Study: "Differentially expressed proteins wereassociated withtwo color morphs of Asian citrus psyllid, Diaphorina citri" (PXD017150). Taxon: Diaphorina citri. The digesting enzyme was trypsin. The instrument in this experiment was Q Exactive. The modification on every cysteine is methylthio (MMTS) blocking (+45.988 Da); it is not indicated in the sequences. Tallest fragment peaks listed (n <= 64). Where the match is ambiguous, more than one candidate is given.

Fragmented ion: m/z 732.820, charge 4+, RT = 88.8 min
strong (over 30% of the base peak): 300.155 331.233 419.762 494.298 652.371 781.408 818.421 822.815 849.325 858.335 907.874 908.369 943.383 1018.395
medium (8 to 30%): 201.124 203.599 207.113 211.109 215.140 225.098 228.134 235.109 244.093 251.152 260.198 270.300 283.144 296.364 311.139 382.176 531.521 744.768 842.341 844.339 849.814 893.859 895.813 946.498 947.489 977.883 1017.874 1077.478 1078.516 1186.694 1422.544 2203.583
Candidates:
1. VQDQHLCGSCWAHSAVACLESAYAIK (confidence 90%)
Modifications: only the fixed ones | Formula: C123H190N34O37S6 | Monoisotopic mass: 2927.2355 Da | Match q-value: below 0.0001 | Observed mass: 2927.251 Da | Order not shown by the fragments: V1-Q2, D3-S14, S21-A22, I25-K26
Peak annotations: 207.11 int. AY-CO, 211.11 b2-NH3, 225.10 int. HS, 228.13 b2, 235.11 int. AY, 244.09 int. QD, 251.15 int. HL, 260.20 y2, 331.23 y3, 494.30 y4, 652.37 y6, 781.41 y7, 822.82 b14++, 849.33 b15-H2O++, 849.81 b15-NH3++, 858.34 b15++, 907.87 b16++, 908.37 b16++ M+1, 943.38 b17++, 1017.87 b18++